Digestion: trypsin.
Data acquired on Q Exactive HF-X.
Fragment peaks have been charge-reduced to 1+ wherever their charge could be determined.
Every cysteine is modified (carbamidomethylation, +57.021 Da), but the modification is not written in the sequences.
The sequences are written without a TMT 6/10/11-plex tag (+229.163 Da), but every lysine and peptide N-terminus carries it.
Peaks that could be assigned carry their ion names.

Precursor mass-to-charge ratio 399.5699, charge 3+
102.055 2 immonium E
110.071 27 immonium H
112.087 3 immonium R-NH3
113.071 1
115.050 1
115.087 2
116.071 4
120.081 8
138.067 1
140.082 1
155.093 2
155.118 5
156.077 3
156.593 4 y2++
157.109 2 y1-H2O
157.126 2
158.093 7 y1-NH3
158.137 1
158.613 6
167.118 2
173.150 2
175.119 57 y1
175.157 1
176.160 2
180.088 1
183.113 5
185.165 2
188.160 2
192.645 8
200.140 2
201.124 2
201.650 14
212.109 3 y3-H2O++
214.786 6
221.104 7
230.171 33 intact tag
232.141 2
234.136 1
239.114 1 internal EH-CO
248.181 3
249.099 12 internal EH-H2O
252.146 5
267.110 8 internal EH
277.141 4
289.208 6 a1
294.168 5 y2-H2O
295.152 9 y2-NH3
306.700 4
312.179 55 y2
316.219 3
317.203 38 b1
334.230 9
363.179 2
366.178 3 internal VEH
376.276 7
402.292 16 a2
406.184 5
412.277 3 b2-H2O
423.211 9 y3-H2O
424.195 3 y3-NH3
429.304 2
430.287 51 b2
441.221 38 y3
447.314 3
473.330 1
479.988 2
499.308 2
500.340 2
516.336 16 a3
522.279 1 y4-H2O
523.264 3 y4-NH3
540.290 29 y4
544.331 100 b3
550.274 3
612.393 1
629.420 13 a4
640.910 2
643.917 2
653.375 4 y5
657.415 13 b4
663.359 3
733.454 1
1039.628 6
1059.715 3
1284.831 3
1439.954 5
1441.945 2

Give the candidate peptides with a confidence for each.
1. SINIVEHR [99%]

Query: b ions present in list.
b1, b2, b3 and b4.

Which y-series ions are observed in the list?
y1, y2, y3, y4 and y5.